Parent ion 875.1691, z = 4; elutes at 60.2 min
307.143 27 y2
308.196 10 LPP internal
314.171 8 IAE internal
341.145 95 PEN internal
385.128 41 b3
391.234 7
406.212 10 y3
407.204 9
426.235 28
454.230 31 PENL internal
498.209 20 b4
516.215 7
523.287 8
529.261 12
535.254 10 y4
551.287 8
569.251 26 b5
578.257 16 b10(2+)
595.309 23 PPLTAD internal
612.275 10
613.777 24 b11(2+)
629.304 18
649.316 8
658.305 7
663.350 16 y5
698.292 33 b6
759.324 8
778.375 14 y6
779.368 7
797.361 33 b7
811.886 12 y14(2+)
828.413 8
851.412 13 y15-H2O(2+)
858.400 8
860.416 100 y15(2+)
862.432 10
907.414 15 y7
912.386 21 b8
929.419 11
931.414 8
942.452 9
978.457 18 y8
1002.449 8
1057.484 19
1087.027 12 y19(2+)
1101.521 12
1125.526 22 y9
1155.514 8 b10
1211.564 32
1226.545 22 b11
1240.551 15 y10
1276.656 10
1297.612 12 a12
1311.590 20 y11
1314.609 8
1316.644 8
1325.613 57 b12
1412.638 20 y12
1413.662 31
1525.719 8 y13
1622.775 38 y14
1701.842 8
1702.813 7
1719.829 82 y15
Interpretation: SHC[Carbamidomethyl]IAEVDKDAVPENLPPLTADFAEDKEVC[Carbamidomethyl]K
Match confidence: firm
Backbone bonds with an ion: 23 of 30; Stretches of unproven order: S1-C3, K9-D10, P13-L16, C30-K31

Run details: Material from Ovis aries was analysed. The protein sample was treated with trypsin for digestion. Mass spectrometer: Q Exactive Plus.